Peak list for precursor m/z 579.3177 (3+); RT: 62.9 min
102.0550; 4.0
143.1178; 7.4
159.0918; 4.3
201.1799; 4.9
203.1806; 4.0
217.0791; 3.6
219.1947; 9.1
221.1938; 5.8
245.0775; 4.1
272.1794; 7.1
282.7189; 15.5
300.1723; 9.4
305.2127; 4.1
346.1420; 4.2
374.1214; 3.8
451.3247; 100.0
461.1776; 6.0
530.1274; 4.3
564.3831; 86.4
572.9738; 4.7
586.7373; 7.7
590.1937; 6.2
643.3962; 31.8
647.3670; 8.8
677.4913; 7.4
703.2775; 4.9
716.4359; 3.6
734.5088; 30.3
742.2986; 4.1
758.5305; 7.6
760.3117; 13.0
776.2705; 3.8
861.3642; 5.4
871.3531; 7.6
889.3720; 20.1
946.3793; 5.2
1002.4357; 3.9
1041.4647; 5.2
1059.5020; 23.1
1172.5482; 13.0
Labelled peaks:
- 102.0550: Imm-E
- 159.0918: Imm-W
- 217.0791: internal SE
- 245.0775: internal ED
- 272.1794: a2
- 300.1723: b2
- 305.2127: intact tag
- 374.1214: internal EED
- 451.3247: y1
- 564.3831: y2
- 677.4913: y3
- 734.5088: y4
- 742.2986: b6-18
- 760.3117: b6
- 861.3642: a7
- 871.3531: b7-18
- 889.3720: b7
- 1002.4357: b8
- 1041.4647: b9-18
- 1059.5020: b9
- 1172.5482: b10
Proposed peptide: IWSEEDELGILK(+304.21) (confidence 0.99)
Modifications: an iTRAQ 8-plex tag on K12; Theoretical neutral mass: 1734.9347 Da; Precursor mass error: -2.0 ppm; Bond coverage: 7 of 11

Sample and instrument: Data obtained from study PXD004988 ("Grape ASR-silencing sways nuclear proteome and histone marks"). Species: Vitis vinifera. Conditions of this sample: strain: 41B embryogenic cell line; material: nuclei of embryogenic suspension cells; medium: half-strength MS medium with glycerol, maltose and naphthoxyacetic acid; extract: NaCl fraction (nucleosolic proteins); itraq mix: wild type (4 channels) and VvMSA-RNAi (4 channels). Protease for the digest: trypsin. Tandem mass spectra were obtained on LTQ Orbitrap Velos.